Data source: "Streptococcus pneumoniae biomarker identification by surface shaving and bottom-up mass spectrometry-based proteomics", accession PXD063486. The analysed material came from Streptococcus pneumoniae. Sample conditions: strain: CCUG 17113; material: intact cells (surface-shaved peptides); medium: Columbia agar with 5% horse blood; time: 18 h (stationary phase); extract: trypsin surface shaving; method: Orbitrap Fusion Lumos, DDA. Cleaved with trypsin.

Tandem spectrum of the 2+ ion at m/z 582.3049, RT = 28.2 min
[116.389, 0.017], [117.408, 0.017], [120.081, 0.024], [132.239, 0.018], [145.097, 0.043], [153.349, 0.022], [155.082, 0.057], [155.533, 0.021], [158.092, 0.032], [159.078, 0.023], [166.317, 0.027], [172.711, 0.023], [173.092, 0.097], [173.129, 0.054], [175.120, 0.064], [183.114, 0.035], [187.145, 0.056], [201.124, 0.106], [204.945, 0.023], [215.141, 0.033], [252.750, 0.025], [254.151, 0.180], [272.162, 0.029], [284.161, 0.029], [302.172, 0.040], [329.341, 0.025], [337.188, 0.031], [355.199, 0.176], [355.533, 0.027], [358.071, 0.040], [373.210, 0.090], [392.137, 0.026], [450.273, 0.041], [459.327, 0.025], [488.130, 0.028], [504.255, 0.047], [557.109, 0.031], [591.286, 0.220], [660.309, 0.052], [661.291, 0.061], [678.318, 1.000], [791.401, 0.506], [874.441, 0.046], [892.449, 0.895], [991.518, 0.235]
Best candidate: ATVTISSNTNR
ID confidence: 0.99
Lower-ranked matches: none found
Modified residues: none
Chemical formula: C46H82N16O19
Matched intensity: 89%
Precursor neutral mass: 1162.595 Da
Order taken from the database: A1-T2, N8-N10
Ions assigned:
[116.389, 0.017] [n/a], [117.408, 0.017] [n/a], [120.081, 0.024] [n/a], [132.239, 0.018] [n/a], [145.097, 0.043] [a2], [153.349, 0.022] [n/a], [155.082, 0.057] [b2-H2O], [155.533, 0.021] [n/a], [158.092, 0.032] [y1-NH3], [159.078, 0.023] [n/a], [166.317, 0.027] [n/a], [172.711, 0.023] [n/a], [173.092, 0.097] [b2], [173.129, 0.054] [internal TV-CO], [175.120, 0.064] [y1], [183.114, 0.035] [internal TV-H2O], [187.145, 0.056] [internal TI-CO], [201.124, 0.106] [internal TV], [204.945, 0.023] [n/a], [215.141, 0.033] [internal TI], [252.750, 0.025] [n/a], [254.151, 0.180] [b3-H2O], [272.162, 0.029] [b3], [284.161, 0.029] [internal TVT-H2O], [302.172, 0.040] [internal TVT], [329.341, 0.025] [n/a], [337.188, 0.031] [n/a], [355.199, 0.176] [b4-H2O], [355.533, 0.027] [n/a], [358.071, 0.040] [n/a], [373.210, 0.090] [b4], [392.137, 0.026] [n/a], [450.273, 0.041] [n/a], [459.327, 0.025] [n/a], [488.130, 0.028] [n/a], [504.255, 0.047] [y4], [557.109, 0.031] [n/a], [591.286, 0.220] [y5], [660.309, 0.052] [y6-H2O], [661.291, 0.061] [y6-NH3], [678.318, 1.000] [y6], [791.401, 0.506] [y7], [874.441, 0.046] [y8-H2O], [892.449, 0.895] [y8], [991.518, 0.235] [y9]